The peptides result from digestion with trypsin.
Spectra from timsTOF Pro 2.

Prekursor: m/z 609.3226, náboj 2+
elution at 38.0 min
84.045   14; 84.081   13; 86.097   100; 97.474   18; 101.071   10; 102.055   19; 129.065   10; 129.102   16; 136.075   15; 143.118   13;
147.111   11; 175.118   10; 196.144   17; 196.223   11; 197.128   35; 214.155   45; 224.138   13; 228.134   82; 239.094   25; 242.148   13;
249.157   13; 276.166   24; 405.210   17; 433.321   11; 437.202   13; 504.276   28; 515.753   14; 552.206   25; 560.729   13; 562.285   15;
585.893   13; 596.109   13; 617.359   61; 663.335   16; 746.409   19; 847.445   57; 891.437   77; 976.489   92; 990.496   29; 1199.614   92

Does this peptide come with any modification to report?
No.

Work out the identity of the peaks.
175.118 (y1) | 276.166 (y2) | 405.210 (y3) | 504.276 (y4) | 617.359 (y5) | 746.409 (y6) | 847.445 (y7) | 976.489 (y8) | 242.148 (b2) | 224.138 (b2-H2O) | 101.071 (a1) | 214.155 (a2) | 84.045 (imm(E-H2O)) | 86.097 (imm(L/I)) | 102.055 (imm(E))

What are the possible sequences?
QIETELVETR (99%)

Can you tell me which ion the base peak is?
The ion imm(L/I) gives the peak at m/z 86.097; it corresponds to the immonium ion of leucine or isoleucine.

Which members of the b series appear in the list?
b2.